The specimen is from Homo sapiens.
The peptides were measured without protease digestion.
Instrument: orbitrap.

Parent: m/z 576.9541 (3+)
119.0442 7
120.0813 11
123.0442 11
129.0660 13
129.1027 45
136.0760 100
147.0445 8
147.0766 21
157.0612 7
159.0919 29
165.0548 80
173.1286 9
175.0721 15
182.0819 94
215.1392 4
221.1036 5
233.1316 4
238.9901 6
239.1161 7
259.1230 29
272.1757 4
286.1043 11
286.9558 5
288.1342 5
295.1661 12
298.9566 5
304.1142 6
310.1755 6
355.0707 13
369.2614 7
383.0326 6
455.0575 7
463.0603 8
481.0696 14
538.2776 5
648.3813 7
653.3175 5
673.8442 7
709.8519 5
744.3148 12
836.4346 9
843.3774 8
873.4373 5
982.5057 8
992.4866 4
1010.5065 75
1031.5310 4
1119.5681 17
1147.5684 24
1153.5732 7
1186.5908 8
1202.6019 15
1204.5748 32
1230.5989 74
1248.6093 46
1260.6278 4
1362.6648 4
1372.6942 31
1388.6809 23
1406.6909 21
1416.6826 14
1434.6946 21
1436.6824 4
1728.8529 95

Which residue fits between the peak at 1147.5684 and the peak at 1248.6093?
Difference 101.0409, in line with threonine (T) (residue mass 101.0477).

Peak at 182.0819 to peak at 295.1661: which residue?
The peaks are 113.0842 apart, matching leucine or isoleucine (L/I) with residue mass 113.0841.

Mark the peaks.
{"136.0760": "imm(Y)", "1728.8529": "parent", "182.0819": "y1", "1010.5065": "b9", "1230.5989": "b11-H2O", "1248.6093": "b11", "159.0919": "imm(W)", "1147.5684": "b10", "1406.6909": "a12", "147.0766": "a2", "1434.6946": "b12", "1119.5681": "a10", "175.0721": "b2", "1416.6826": "b12-H2O", "295.1661": "y2", "286.1043": "b3-H2O", "982.5057": "a9", "239.1161": "HT internal", "369.2614": "LVR internal", "157.0612": "b2-H2O", "304.1142": "b3", "221.1036": "HT-H2O internal", "288.1342": "TW internal", "538.2776": "HTWL internal", "992.4866": "b9-H2O"}

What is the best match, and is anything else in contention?
SSELVRNSHHTWLY
Certainty: 0.99
Other contenders: nothing close

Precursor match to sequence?
The calculated m/z comes out at 576.9533, for an error of +1.4 ppm.